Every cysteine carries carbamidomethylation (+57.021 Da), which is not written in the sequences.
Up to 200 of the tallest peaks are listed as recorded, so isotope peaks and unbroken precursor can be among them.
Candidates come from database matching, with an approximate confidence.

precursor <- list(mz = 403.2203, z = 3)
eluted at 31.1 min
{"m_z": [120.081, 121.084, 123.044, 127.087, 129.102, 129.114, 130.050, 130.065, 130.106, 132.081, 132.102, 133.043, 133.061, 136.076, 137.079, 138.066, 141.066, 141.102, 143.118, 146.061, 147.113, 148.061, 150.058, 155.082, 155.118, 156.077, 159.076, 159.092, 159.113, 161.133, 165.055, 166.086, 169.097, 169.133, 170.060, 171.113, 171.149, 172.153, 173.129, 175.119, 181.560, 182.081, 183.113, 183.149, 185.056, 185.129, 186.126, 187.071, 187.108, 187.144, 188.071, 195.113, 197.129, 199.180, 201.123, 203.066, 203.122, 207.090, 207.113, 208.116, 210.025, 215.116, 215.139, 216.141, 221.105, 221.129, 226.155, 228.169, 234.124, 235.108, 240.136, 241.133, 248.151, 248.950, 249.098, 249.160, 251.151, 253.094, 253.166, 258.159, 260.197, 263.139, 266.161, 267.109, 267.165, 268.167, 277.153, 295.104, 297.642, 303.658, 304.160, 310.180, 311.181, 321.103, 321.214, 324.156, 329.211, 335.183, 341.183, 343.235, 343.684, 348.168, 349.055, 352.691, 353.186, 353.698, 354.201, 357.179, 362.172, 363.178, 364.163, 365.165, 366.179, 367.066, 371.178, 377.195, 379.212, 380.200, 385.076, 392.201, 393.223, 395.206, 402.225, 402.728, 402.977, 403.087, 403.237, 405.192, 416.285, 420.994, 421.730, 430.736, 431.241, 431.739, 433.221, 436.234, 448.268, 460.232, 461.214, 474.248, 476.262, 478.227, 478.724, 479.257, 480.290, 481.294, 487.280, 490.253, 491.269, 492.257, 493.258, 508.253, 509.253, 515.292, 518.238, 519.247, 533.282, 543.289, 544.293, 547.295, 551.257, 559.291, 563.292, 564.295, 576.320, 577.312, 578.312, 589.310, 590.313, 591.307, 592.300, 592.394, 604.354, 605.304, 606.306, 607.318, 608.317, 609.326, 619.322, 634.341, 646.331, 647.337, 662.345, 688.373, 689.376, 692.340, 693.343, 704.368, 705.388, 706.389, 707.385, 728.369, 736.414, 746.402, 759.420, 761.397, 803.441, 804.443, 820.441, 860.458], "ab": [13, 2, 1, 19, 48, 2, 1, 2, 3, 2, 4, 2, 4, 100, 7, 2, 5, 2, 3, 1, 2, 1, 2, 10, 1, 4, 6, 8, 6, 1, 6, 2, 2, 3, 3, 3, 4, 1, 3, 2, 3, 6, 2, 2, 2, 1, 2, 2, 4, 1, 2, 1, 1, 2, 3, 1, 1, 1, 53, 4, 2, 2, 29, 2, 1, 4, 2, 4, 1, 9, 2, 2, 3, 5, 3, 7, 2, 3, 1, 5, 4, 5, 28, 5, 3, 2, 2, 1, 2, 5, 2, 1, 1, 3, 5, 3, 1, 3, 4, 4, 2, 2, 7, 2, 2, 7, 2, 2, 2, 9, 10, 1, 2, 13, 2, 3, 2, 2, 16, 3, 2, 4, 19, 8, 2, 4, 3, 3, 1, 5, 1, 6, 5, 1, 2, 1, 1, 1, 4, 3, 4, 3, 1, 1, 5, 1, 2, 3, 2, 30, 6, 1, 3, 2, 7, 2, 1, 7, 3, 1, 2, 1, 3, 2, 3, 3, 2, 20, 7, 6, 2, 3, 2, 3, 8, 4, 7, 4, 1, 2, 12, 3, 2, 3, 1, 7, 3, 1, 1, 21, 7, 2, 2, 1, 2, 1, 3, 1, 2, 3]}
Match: AYLGPPEHKPV
Match confidence: 99%
Also possible: nothing close
Explained intensity: 37%
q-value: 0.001
Organism: Homo sapiens
Neutral mass: 1206.639 Da
Cleavage: one end was not made by the enzyme
Order not fixed by the main ion series: A1-Y2, P6-E7, P10-V11
Interpreted peaks:
  136.076 immonium Y
  207.113 a2
  492.257 int PEHK
  215.139 y2
  706.389 y6
  589.310 int PPEHK
  364.163 int PEH
  235.108 b2
  353.698 y6++
  137.079 immonium Y iso1
  590.313 int PPEHK iso1
  493.258 int PEHK iso1
  430.736 y8++
  480.290 y4
  431.241 y8++ iso1
  343.235 y3
  461.214 int PPEH
  208.116 a2 iso1
  395.206 int EHK
  860.458 y8
  803.441 y7
  688.373 y6-H2O
  377.195 int EHK-H2O
  324.156 int PPE
  354.201 y6++ iso1
  487.280 y9++
  216.141 y2 iso1
  393.223 y7-H2O++
  728.369 b7
  268.167 int LGP
  197.129 y2-H2O
  481.294 y4 iso1
  689.376 y6-H2O iso1
  365.165 int PEH iso1
  431.739 y8++ iso2
  804.443 y7 iso1
  421.730 y8-H2O++

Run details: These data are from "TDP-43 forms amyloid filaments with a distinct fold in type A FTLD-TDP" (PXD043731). The material is from Homo sapiens. The digest was prepared with chymotrypsin. The fragmentation method was HCD, and the measurements were made on Orbitrap Eclipse.